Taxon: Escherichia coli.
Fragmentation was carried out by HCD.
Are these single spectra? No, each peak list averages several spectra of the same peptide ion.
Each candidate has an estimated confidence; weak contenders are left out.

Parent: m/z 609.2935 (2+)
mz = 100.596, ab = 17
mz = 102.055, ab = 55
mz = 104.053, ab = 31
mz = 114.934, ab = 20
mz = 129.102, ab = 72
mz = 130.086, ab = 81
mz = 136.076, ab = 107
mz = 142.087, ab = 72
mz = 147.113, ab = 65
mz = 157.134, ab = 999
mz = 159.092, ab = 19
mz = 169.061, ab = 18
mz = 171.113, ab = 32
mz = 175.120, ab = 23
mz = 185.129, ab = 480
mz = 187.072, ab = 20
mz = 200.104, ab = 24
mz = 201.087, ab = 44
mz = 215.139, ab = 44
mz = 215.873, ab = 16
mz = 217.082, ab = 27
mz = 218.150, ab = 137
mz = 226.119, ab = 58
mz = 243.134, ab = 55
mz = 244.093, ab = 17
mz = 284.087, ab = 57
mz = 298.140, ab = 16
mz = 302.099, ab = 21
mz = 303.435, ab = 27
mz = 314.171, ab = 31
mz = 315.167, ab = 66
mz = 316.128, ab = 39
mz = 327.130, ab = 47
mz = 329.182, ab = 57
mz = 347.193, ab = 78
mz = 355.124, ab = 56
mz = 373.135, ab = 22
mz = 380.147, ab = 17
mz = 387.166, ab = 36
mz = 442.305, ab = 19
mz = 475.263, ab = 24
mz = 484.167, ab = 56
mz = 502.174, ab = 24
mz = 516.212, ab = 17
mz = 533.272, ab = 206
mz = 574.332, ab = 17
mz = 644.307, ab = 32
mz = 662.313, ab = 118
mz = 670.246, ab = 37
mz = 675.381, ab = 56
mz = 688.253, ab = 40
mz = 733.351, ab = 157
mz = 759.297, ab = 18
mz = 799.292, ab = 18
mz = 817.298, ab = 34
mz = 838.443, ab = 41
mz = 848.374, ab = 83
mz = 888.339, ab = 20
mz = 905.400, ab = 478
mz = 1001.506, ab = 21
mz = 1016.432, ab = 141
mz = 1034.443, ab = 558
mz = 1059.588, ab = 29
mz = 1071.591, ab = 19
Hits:
#1 TDYYTVSVNR (90%)
Mods: none | Molecular formula: C53H80N14O19 | Monoisotopic mass: 1216.5724 Da | Backbone bonds with an ion: 6 of 9 | Order not shown by the fragments: T1-D2, S7-N9
Fragment matches: imm Y 136.076 | y1 175.120 | b2 217.082 | b3 380.147 | y4 475.263 | y5 574.332 | y6 675.381 | y7 838.443 | y8 1001.506